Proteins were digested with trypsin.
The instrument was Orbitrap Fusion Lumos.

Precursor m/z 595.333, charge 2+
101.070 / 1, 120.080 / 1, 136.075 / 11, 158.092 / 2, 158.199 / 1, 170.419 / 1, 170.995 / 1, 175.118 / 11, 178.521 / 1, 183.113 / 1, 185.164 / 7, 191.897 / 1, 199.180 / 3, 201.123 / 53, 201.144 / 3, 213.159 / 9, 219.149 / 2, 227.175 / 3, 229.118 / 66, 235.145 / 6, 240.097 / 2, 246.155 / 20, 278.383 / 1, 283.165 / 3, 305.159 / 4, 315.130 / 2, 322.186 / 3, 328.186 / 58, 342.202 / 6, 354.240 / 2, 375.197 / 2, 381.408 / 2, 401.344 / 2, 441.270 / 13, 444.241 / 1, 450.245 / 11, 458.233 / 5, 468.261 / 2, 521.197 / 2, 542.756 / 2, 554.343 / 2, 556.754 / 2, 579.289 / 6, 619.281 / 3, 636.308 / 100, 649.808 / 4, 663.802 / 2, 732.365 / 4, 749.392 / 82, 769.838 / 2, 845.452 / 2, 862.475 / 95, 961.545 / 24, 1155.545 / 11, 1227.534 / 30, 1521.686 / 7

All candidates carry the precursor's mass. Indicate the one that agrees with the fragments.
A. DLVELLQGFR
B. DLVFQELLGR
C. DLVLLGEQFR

Answer C: DLVLLGEQFR. Count of matched b and y ions: 6 for A, 7 for B and 12 for C.

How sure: secure
Explained peaks:
m/z 101.070: imm(Q)
m/z 120.080: imm(F)
m/z 158.092: y1-NH3+
m/z 175.118: y1+
m/z 185.164: internal LV-CO
m/z 199.180: internal LL-CO
m/z 201.123: a2+
m/z 213.159: internal LV
m/z 227.175: internal LL
m/z 229.118: b2+
m/z 305.159: y2-NH3+
m/z 315.130: internal GEQ
m/z 322.186: y2+
m/z 328.186: b3+
m/z 375.197: y6++
m/z 441.270: b4+
m/z 450.245: y3+
m/z 579.289: y4+
m/z 619.281: y5-NH3+
m/z 636.308: y5+
m/z 732.365: y6-NH3+
m/z 749.392: y6+
m/z 845.452: y7-NH3+
m/z 862.475: y7+
m/z 961.545: y8+